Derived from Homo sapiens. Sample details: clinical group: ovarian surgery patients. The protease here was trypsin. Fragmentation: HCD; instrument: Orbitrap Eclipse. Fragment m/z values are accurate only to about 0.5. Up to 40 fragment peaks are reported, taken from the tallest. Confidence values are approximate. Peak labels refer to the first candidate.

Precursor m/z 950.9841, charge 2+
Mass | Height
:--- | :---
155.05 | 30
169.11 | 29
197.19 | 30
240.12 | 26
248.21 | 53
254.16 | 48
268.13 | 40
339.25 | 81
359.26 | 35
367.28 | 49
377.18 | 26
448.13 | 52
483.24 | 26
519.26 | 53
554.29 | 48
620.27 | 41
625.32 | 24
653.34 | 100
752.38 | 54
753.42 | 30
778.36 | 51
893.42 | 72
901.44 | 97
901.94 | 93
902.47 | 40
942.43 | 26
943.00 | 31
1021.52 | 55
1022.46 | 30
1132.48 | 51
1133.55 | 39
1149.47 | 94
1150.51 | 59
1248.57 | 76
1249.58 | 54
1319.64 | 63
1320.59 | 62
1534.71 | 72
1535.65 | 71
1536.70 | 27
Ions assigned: y2 248.21, y3 377.18, y4 448.13, y5 519.26, y6 620.27, y8 778.36, y9 893.42, y10 1021.52, y11 1149.47, y12 1248.57, y13 1319.64, y15 1534.71, y18++ 901.44, b2 197.19, b3 254.16, b4 367.28, b7 653.34, b8 752.38, a2 169.11, a4 339.25, a6 554.29, a7 625.32, b8 isotope 753.42, y10 isotope 1022.46, y11 isotope 1150.51, y12 isotope 1249.58, y13 isotope 1320.59, y15 isotope 1535.65
Suggested sequence: VPGISQAVQQDSATAAETK
ID confidence: almost certain
Monoisotopic mass: 1899.9538 Da; Precursor error: -0.1 ppm; Source protein: NACHT, LRR and PYD domains-containing protein 5 (NLRP5, P59047); Measured neutral mass: 1899.954 Da